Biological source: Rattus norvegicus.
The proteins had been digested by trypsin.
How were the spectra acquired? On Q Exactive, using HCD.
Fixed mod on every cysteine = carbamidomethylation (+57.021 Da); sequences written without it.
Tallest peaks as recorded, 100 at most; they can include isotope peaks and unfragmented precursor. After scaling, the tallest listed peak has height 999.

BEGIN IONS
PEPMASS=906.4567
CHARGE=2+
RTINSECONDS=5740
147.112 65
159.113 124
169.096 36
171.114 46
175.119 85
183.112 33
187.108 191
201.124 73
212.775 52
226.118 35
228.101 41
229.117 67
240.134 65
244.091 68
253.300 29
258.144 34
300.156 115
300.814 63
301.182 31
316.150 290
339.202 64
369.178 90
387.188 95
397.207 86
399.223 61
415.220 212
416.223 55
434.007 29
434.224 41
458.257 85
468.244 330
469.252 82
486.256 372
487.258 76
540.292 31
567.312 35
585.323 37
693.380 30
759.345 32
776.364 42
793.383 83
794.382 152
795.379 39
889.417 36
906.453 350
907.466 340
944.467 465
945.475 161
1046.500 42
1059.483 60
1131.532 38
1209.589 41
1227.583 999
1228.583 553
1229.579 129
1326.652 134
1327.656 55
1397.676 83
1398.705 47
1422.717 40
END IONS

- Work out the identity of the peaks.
  147.112: y1, 434.224: y4, 944.467: y9, 1227.583: y12, 1326.652: y13, 187.108: b2, 316.150: b3, 415.220: b4, 486.256: b5, 585.323: b6, 201.124: y2-NH3, 759.345: y7-NH3, 169.096: b2-H2O, 397.207: b4-H2O, 468.244: b5-H2O, 567.312: b6-H2O, 159.113: a2, 458.257: a5, 906.453: prec++, 171.114: int(VA), 229.117: int(VE), 300.156: int(EVA), 339.202: int(AVPA), 399.223: int(VEVA), 416.223: b4 iso1, 469.252: b5-H2O iso1, 487.258: b5 iso1, 945.475: y9 iso1, 1228.583: y12 iso1, 1229.579: y12 iso2, 1327.656: y13 iso1

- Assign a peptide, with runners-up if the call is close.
  SVEVAVPADPANLDSEAK - secure

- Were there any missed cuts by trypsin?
  None were missed.